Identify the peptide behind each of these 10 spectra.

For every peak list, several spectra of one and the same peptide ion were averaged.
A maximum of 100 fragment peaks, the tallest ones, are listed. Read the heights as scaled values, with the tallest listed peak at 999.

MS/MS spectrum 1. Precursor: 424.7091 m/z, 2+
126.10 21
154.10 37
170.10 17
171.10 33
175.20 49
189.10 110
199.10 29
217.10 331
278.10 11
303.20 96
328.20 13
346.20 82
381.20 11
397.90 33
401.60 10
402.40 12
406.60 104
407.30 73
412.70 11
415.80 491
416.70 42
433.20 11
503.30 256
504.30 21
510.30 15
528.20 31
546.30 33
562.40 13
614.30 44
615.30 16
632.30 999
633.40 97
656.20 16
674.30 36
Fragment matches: 175.20 -> y1+ +R | 303.20 -> y2+ +Q | 503.30 -> y4+ +SL | 632.30 -> y5+ +E | 217.10 -> b2+ +SE | 346.20 -> b3+ +E | 433.20 -> b4+ +S | 546.30 -> b5+ +L | 674.30 -> b6+ +Q | 614.30 -> y5-H2O+ | 199.10 -> b2-H2O+ | 528.20 -> b5-H2O+ | 189.10 -> a2+ | 415.80 -> prec-H2O++ | 504.30 -> y4+ isotope | 633.40 -> y5+ isotope
Proposed peptide: SEESLQR (prob. 99%)

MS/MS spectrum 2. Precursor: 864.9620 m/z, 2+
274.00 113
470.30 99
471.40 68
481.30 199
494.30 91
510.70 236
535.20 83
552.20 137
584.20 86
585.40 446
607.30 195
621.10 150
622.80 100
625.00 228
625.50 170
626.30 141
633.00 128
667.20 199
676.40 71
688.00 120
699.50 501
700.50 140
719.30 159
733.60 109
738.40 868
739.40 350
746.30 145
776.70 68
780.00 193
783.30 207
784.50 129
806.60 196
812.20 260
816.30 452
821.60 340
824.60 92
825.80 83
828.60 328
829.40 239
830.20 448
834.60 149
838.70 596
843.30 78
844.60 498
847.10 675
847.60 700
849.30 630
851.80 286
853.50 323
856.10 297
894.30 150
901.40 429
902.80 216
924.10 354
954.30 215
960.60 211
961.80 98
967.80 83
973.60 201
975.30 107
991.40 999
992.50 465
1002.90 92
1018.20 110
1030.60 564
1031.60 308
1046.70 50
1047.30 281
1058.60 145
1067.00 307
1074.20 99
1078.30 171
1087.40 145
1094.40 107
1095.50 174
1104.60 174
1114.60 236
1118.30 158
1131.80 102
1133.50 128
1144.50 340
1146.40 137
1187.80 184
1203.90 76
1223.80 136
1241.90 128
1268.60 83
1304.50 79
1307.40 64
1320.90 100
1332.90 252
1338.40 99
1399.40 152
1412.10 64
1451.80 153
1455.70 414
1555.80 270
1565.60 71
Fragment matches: 274.00 -> y2+ +VR | 585.40 -> y5+ +PDV | 699.50 -> y6+ +N | 828.60 -> y7+ +E | 991.40 -> y8+ +Y | 1104.60 -> y9+ +I | 1304.50 -> y11+ +SL | 625.50 -> b6+ | 738.40 -> b7+ +I | 901.40 -> b8+ +Y | 1030.60 -> b9+ +E | 1144.50 -> b10+ +N | 1455.70 -> b13+ +PDV | 470.30 -> y4-H2O+ | 494.30 -> b5-H2O+ | 607.30 -> b6-H2O+ | 856.10 -> prec-H2O++ | 700.50 -> y6+ isotope | 739.40 -> b7+ isotope | 992.50 -> y8+ isotope | 1031.60 -> b9+ isotope
Proposed peptide: Q(pyro)LSLSLIYENPDVVR (prob. 99%)

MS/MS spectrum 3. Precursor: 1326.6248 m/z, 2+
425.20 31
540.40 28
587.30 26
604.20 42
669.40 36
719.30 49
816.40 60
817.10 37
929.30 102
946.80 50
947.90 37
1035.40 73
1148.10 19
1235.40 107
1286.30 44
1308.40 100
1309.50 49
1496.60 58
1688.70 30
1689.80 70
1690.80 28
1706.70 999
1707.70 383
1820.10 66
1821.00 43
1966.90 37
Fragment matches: 604.20 -> y5+ | 719.30 -> y6+ +D | 1035.40 -> y9+ +SND | 1235.40 -> y11+ +SL | 1496.60 -> y13+ +FN | 1706.70 -> y15+ +PL | 1966.90 -> y17+ +FI | 587.30 -> y5-NH3+ | 817.10 -> y7-NH3+ | 1688.70 -> y15-H2O+ | 1689.80 -> y15-NH3+ | 425.20 -> b4-NH3+ | 540.40 -> b5-NH3+ | 669.40 -> b6-NH3+ | 929.30 -> b8-NH3+ | 1690.80 -> y15-NH3+ isotope | 1707.70 -> y15+ isotope
Proposed peptide: QEAIDEFIPLFNSLSNDDQDSVR (prob. 90%)

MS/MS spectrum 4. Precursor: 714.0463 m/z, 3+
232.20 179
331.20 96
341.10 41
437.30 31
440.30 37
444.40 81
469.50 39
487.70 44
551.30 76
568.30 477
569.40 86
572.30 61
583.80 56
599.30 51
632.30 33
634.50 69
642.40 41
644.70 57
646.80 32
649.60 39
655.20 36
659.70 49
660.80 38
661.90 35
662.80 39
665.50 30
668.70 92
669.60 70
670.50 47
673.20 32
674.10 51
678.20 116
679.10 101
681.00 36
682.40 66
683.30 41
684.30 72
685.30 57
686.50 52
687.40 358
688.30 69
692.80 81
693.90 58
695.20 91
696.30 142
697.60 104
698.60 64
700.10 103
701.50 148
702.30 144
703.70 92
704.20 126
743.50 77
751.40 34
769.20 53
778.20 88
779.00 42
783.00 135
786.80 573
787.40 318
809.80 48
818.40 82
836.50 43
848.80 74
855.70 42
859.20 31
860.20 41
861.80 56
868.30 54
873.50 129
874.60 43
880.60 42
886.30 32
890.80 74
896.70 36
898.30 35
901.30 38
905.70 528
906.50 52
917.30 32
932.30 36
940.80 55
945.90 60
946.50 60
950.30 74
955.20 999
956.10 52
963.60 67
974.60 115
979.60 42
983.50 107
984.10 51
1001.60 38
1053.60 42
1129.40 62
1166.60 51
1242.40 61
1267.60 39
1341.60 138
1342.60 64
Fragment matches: 232.20 -> y2+ +GR | 331.20 -> y3+ +V | 444.40 -> y4+ +L | 572.30 -> y5+ +Q | 687.40 -> y6+ +D | 873.50 -> y8+ +SV | 974.60 -> y9+ +T | 786.80 -> y15++ | 836.50 -> y16++ +V | 568.30 -> b5+ | 665.50 -> b6+ +P | 1053.60 -> b10+ | 1166.60 -> b11+ +I | 583.80 -> b11++ | 1267.60 -> b12+ +T | 678.20 -> b13++ +S | 905.70 -> b17++ | 955.20 -> b18++ +V | 983.50 -> b19++ +G | 551.30 -> b5-NH3+ | 569.40 -> b5+ isotope | 688.30 -> y6+ isotope | 874.60 -> y8+ isotope
Proposed peptide: LQVQVPESGDITSVDQLVGR (prob. 99%)

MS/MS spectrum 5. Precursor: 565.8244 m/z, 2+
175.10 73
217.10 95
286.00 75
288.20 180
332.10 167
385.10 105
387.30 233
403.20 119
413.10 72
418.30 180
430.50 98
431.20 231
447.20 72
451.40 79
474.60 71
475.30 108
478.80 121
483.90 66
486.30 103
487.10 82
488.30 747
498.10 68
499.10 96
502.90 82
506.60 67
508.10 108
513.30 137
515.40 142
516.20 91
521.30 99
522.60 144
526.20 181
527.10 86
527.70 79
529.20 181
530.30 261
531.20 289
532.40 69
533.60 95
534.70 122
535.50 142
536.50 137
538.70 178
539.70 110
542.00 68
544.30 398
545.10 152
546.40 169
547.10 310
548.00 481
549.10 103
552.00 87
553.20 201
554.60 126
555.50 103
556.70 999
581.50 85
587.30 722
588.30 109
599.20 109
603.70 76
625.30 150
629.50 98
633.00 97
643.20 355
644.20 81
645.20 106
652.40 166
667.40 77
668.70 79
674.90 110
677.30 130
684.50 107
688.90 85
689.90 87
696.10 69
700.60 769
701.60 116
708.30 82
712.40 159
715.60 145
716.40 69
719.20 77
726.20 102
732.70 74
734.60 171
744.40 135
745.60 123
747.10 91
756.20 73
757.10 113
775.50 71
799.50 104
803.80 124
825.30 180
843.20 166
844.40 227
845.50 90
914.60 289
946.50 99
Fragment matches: 175.10 -> y1+ +R | 288.20 -> y2+ +I | 387.30 -> y3+ +V | 488.30 -> y4+ +T | 587.30 -> y5+ +V | 700.60 -> y6+ +L | 799.50 -> y7+ +V | 914.60 -> y8+ +D | 217.10 -> b2+ +SE | 332.10 -> b3+ +D | 431.20 -> b4+ +V | 544.30 -> b5+ +L | 643.20 -> b6+ +V | 744.40 -> b7+ +T | 413.10 -> b4-H2O+ | 625.30 -> b6-H2O+ | 403.20 -> a4+ | 556.70 -> prec-H2O++ | 588.30 -> y5+ isotope | 644.20 -> b6+ isotope | 701.60 -> y6+ isotope
Proposed peptide: SEDVLVTVIR (prob. 99%)

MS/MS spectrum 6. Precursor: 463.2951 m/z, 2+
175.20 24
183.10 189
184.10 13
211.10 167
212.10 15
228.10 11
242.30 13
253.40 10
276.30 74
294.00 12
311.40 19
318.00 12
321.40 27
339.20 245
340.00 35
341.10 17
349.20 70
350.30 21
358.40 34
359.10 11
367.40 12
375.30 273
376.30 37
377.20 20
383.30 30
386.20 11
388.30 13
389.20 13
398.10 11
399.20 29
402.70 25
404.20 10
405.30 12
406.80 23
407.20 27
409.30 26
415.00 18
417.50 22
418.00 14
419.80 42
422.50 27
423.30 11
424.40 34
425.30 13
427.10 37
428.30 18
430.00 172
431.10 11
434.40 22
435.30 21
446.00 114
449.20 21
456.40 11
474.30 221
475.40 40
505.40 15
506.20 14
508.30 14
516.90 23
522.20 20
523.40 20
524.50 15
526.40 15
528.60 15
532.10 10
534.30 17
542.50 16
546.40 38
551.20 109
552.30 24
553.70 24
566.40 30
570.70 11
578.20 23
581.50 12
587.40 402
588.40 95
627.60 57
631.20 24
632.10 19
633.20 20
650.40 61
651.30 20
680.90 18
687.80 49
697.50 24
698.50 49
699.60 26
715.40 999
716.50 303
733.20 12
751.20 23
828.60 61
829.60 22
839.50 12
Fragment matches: 175.20 -> y1+ +R | 276.30 -> y2+ +T | 375.30 -> y3+ +V | 474.30 -> y4+ +V | 587.40 -> y5+ +L | 715.40 -> y6+ +Q | 828.60 -> y7+ +I | 211.10 -> b2+ +PI | 339.20 -> b3+ +Q | 650.40 -> b6+ +LVV | 697.50 -> y6-H2O+ | 698.50 -> y6-NH3+ | 183.10 -> a2+ | 523.40 -> a5+ | 376.30 -> y3+ isotope | 475.40 -> y4+ isotope | 588.40 -> y5+ isotope | 651.30 -> b6+ isotope | 699.60 -> y6-NH3+ isotope | 716.50 -> y6+ isotope | 829.60 -> y7+ isotope
Proposed peptide: PIQLVVTR (prob. 99%)

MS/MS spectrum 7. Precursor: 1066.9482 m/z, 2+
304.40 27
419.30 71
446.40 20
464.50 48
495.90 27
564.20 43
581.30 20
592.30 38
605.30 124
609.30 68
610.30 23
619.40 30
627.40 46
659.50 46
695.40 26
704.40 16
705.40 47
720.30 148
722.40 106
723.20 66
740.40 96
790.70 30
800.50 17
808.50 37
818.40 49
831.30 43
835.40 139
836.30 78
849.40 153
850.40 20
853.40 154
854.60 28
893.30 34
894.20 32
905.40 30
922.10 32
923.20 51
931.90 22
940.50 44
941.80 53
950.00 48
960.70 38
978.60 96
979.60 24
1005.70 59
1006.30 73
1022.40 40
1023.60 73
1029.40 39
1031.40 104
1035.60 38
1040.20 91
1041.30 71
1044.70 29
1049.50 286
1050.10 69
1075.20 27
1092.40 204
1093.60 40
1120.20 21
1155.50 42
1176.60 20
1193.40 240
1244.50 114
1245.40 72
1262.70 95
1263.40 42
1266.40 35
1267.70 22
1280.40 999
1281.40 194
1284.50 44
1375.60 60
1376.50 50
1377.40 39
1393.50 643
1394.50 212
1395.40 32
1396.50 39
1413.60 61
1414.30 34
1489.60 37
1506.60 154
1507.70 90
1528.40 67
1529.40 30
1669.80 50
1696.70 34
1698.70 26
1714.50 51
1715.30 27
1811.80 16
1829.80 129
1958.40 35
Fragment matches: 419.30 -> y3+ +DER | 605.30 -> y5+ +GE | 720.30 -> y6+ +D | 849.40 -> y7+ +E | 978.60 -> y8+ +E | 1092.40 -> y9+ +N | 1193.40 -> y10+ +T | 1280.40 -> y11+ +S | 1393.50 -> y12+ +L | 1506.60 -> y13+ +I | 1669.80 -> y14+ +Y | 950.00 -> y16++ +ND | 627.40 -> b5+ | 740.40 -> b6+ +I | 853.40 -> b7+ +L | 940.50 -> b8+ +S | 1155.50 -> b10+ +TN | 1284.50 -> b11+ +E | 1413.60 -> b12+ +E | 1829.80 -> b16+ | 831.30 -> y7-H2O+ | 1263.40 -> y11-NH3+ | 1375.60 -> y12-H2O+ | 1489.60 -> y13-NH3+ | 609.30 -> b5-H2O+ | 722.40 -> b6-H2O+ | 1267.70 -> b11-NH3+ | 1396.50 -> b12-NH3+ | 1696.70 -> b15-H2O+ | 1811.80 -> b16-H2O+ | 835.40 -> b7-H2O+ or y14++ | 850.40 -> y7+ isotope | 854.60 -> b7+ isotope | 979.60 -> y8+ isotope | 1093.60 -> y9+ isotope | 1281.40 -> y11+ isotope | 1394.50 -> y12+ isotope | 1507.70 -> y13+ isotope
Proposed peptide: SFNDYILSTNEEDGEDER (prob. 99%)

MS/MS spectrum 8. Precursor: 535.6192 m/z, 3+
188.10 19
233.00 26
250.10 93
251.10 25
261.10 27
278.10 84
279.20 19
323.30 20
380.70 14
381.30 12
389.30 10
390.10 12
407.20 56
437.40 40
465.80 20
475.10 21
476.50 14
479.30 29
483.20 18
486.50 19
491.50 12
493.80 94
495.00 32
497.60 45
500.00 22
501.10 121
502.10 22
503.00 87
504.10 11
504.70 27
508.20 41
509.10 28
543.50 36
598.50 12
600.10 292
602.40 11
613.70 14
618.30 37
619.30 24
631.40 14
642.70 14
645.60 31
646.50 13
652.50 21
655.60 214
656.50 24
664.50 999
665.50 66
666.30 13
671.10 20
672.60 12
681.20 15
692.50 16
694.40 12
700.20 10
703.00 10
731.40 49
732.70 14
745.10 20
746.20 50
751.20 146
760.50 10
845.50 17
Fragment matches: 508.20 -> y4+ | 493.80 -> y8++ | 543.50 -> y9++ +V | 600.10 -> y10++ +I | 664.50 -> y11++ +E | 746.20 -> y12++ +Y | 278.10 -> b2+ +NY | 407.20 -> b3+ +E | 655.60 -> y11-H2O++ | 261.10 -> b2-NH3+ | 250.10 -> a2+
Proposed peptide: NYEIVLLDHGLYR (prob. 99%)

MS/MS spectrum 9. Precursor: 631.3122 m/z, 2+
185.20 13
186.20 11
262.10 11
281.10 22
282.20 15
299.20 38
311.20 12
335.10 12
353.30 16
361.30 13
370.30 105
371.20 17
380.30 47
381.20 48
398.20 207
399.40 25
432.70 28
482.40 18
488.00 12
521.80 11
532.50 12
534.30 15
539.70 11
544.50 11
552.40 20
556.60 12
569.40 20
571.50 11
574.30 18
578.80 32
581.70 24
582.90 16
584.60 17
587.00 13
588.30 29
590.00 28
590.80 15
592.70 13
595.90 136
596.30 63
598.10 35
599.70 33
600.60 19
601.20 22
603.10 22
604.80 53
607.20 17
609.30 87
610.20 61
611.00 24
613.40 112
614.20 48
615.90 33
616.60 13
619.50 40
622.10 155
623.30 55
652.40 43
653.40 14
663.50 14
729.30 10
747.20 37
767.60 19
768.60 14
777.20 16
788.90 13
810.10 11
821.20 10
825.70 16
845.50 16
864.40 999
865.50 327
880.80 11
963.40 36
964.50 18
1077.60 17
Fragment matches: 652.40 -> y5+ | 864.40 -> y7+ +PD | 432.70 -> y7++ | 963.40 -> y8+ +V | 299.20 -> b3+ +SPN | 398.20 -> b4+ +V | 281.10 -> b3-H2O+ | 380.30 -> b4-H2O+ | 381.20 -> b4-NH3+ | 370.30 -> a4+ | 622.10 -> prec-H2O++ | 399.40 -> b4+ isotope | 653.40 -> y5+ isotope | 865.50 -> y7+ isotope | 964.50 -> y8+ isotope
Proposed peptide: SPNVPDYQVSR (prob. 99%)

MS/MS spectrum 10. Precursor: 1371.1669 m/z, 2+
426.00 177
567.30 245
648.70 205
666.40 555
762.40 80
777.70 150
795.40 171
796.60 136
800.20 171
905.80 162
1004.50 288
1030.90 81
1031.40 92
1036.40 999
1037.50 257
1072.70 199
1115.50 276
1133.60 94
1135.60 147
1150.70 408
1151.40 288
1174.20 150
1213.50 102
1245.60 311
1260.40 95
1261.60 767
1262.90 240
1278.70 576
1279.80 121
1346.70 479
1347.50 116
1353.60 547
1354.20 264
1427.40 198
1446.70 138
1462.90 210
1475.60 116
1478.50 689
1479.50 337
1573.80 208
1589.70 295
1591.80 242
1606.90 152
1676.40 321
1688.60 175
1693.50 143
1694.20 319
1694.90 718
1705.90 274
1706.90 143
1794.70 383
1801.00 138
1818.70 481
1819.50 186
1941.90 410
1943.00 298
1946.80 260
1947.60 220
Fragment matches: 666.40 -> y5+ | 795.40 -> y6+ +E | 1036.40 -> y8+ +LQ | 1150.70 -> y9+ +N | 1278.70 -> y10+ +Q | 1478.50 -> y12+ +TV | 1606.90 -> y13+ +Q | 1794.70 -> y15+ +TS | 1941.90 -> y16+ +F | 800.20 -> b8+ | 1135.60 -> b11+ +FTS | 1591.80 -> b15+ | 1705.90 -> b16+ +N | 1818.70 -> b17+ +L | 1946.80 -> b18+ +Q | 1133.60 -> y9-NH3+ | 1261.60 -> y10-NH3+ | 1589.70 -> y13-NH3+ | 567.30 -> b6-NH3+ | 1031.40 -> b10-NH3+ | 1245.60 -> b12-H2O+ | 1346.70 -> b13-H2O+ | 1446.70 -> b14-NH3+ | 1573.80 -> b15-H2O+ | 1688.60 -> b16-NH3+ | 1037.50 -> y8+ isotope | 1279.80 -> y10+ isotope | 1347.50 -> b13-H2O+ isotope | 1479.50 -> y12+ isotope | 1706.90 -> b16+ isotope | 1819.50 -> b17+ isotope | 1943.00 -> y16+ isotope
Proposed peptide: LANDAVTDFTSQTVQNLQEYLNEK (prob. 90%)

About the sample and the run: The specimen is from Schizosaccharomyces pombe. Fragmentation | CID. Fragment m/z values are accurate only to about 0.5.